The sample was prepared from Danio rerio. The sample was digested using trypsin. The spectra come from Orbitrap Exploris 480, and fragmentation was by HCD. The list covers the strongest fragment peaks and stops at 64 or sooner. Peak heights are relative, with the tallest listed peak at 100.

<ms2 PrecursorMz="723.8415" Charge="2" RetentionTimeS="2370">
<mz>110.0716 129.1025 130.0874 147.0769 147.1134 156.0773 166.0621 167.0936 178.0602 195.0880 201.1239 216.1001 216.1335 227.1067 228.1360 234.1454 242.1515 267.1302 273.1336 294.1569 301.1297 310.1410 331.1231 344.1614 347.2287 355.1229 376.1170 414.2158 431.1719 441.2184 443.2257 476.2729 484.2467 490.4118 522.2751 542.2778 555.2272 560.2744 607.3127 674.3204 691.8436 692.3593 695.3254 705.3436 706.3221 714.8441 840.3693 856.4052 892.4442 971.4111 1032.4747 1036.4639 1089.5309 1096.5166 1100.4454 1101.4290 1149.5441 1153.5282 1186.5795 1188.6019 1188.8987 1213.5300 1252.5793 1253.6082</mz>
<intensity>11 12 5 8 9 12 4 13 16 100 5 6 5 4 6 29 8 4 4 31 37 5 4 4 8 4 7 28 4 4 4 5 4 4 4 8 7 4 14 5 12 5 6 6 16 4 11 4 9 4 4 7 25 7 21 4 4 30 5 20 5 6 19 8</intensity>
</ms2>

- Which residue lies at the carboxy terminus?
  Lysine, written K.

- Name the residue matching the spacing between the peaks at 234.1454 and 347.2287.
  They sit 113.0833 apart, and that matches leucine or isoleucine (L/I) (residue mass 113.0841).

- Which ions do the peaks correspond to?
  [(195.0880, "b2+"), (294.1569, "b3+"), (1153.5282, "y11+"), (234.1454, "y2+"), (1089.5309, "y11-CH4SO+"), (1100.4454, "b11+"), (1188.6019, "y12-CH4SO+"), (1252.5793, "y12+"), (607.3127, "y5+"), (167.0936, "a2+"), (691.8436, "p-CH4SO++"), (129.1025, "y1-H2O+"), (110.0716, "Imm-H"), (840.3693, "b9+"), (892.4442, "y8+"), (147.1134, "y1+"), (347.2287, "y3+"), (1096.5166, "y10+"), (376.1170, "int. DME"), (555.2272, "b6+"), (1213.5300, "b12+"), (695.3254, "y13++"), (130.0874, "y1-NH3+"), (216.1335, "y2-H2O+"), (476.2729, "y4+"), (201.1239, "int. IS"), (971.4111, "b10+"), (714.8441, "p-H2O++"), (1149.5441, "b12-CH4SO+")]

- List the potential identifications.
  GHVGGM[Oxidation]GIDMEISK
Match probability: 99%

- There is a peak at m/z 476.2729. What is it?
  m/z 476.2729 is due to y4+, that is, the last 4 residues (EISK), charge 1+.

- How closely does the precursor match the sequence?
  Using the theoretical m/z of 723.8394, one obtains an error of +2.9 ppm.